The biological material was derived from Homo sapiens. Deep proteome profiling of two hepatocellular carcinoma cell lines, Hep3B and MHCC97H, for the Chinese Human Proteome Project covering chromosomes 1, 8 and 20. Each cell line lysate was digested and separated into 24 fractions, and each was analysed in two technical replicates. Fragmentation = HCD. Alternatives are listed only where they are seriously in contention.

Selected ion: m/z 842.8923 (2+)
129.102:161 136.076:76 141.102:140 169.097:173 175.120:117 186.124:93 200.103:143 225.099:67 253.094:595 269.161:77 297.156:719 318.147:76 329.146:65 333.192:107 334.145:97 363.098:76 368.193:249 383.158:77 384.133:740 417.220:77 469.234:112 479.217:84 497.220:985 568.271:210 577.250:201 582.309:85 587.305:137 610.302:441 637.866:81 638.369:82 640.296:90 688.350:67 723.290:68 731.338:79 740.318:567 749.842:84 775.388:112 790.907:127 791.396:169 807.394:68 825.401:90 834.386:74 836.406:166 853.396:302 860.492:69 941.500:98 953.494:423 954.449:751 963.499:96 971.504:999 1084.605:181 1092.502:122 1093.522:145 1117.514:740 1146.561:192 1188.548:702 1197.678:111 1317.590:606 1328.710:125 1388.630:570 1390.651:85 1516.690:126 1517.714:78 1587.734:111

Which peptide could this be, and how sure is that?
{"PAQAEAYTIYC[+57.0215]QNR": "confident, 99%"}

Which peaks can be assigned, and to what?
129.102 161 unknown
136.076 76 imm Y
141.102 140 a2
169.097 173 b2
175.120 117 y1
186.124 93 unknown
200.103 143 int(AQ)
225.099 67 unknown
253.094 595 unknown
269.161 77 a3
297.156 719 b3
318.147 76 unknown
329.146 65 int(QAE)
333.192 107 unknown
334.145 97 unknown
363.098 76 unknown
368.193 249 b4
383.158 77 unknown
384.133 740 unknown
417.220 77 y3
469.234 112 unknown
479.217 84 unknown
497.220 985 unknown
568.271 210 b6
577.250 201 y4
582.309 85 unknown
587.305 137 unknown
610.302 441 unknown
637.866 81 unknown
638.369 82 unknown
640.296 90 unknown
688.350 67 unknown
723.290 68 y5-NH3
731.338 79 b7
740.318 567 y5
749.842 84 y12-H2O^2
775.388 112 unknown
790.907 127 unknown
791.396 169 unknown
807.394 68 unknown
825.401 90 unknown
834.386 74 precursor-NH3^2
836.406 166 unknown
853.396 302 y6
860.492 69 unknown
941.500 98 unknown
953.494 423 unknown
954.449 751 y7
963.499 96 unknown
971.504 999 unknown
1084.605 181 unknown
1092.502 122 unknown
1093.522 145 unknown
1117.514 740 y8
1146.561 192 unknown
1188.548 702 y9
1197.678 111 unknown
1317.590 606 y10
1328.710 125 unknown
1388.630 570 y11
1390.651 85 unknown
1516.690 126 y12
1517.714 78 unknown
1587.734 111 y13

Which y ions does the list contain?
y1, y3, y4, y5, y6, y7, y8, y9, y10, y11, y12 and y13.

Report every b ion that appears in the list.
b2, b3, b4, b6 and b7.

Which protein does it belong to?
SUMO-conjugating enzyme UBC9 (UBE2I, P63279), residues 128 to 141.